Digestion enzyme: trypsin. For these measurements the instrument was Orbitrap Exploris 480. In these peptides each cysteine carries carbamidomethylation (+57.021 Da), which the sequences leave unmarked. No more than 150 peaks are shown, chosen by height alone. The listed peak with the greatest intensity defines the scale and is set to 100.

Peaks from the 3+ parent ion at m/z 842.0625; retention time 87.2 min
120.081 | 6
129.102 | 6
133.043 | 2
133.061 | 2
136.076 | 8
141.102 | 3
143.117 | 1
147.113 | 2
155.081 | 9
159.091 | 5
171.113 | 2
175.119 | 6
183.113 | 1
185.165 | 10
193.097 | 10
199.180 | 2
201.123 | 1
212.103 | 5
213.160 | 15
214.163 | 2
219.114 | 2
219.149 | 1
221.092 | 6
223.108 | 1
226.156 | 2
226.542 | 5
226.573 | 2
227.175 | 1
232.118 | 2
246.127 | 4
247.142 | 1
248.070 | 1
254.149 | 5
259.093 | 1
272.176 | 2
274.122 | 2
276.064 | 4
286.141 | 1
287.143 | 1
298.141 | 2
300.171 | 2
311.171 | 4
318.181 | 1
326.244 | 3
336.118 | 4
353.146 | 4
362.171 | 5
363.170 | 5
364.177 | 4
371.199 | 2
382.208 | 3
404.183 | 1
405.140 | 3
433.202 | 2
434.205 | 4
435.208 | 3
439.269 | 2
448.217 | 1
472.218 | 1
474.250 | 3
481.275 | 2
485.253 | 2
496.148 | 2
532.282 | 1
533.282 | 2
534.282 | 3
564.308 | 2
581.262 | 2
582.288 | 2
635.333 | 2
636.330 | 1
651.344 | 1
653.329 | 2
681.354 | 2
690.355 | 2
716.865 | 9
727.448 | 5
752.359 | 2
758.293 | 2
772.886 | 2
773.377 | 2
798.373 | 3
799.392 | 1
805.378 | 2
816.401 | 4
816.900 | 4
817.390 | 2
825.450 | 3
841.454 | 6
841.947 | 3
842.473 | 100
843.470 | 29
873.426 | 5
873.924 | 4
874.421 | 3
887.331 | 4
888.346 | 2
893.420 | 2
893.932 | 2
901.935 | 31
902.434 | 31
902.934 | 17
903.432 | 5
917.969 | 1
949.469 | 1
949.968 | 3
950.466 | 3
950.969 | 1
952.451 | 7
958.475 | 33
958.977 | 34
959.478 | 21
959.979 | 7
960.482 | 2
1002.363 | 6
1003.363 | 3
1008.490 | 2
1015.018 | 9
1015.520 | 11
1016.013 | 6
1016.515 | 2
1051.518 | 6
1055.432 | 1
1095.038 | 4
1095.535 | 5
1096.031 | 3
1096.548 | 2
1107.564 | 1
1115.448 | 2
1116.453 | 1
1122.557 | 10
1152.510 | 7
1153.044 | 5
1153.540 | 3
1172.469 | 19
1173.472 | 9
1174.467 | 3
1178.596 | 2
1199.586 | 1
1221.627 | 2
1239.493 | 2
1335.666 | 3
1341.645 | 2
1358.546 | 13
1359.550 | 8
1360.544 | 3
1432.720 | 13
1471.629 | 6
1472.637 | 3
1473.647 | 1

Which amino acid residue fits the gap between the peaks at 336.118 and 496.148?
The interval measures 160.030 and matches cysteine (C) with carbamidomethylation, residue mass 160.031.

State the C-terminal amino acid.
Arginine (R).

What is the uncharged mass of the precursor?
2523.166 Da; that is (m/z − 1.00728) times 3.

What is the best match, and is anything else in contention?
1) GYDCILGNSWYAVARPSEFYR (0.99)

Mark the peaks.
175.119,y(1)+
485.253,y(3)+
798.373,y(6)+
772.886,y(12)++
816.401,y(13)++
873.426,y(14)++
901.935,y(15)++
958.475,y(16)++
1015.018,y(17)++
1095.038,y(18)++
221.092,b(2)+
336.118,b(3)+
496.148,b(4)+
1008.490,y(8)-NH3+
1107.564,y(9)-NH3+
1178.596,y(10)-NH3+
893.420,y(15)-NH3++
949.469,y(16)-H2O++
949.968,y(16)-NH3++
193.097,a(2)+
120.081,Imm-F
133.043,Imm-C(cam)
136.076,Imm-Y
159.091,Imm-W
816.900,y(13)++ iso1
873.924,y(14)++ iso1
874.421,y(14)++ iso2
902.434,y(15)++ iso1
902.934,y(15)++ iso2
903.432,y(15)++ iso3
950.466,y(16)-NH3++ iso1
950.969,y(16)-NH3++ iso2
958.977,y(16)++ iso1
959.478,y(16)++ iso2
959.979,y(16)++ iso3
1015.520,y(17)++ iso1
1016.013,y(17)++ iso2
1016.515,y(17)++ iso3
1095.535,y(18)++ iso1
1096.031,y(18)++ iso2

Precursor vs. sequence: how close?
Calculated m/z 842.0620 implies an error of +0.6 ppm.

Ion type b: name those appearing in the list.
b2, b3 and b4.

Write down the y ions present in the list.
y1, y3, y6, y12, y13, y14, y15, y16, y17 and y18.

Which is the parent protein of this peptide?
Glycosidase (Ferpe_1425, H9UDA4), residues 430 to 450.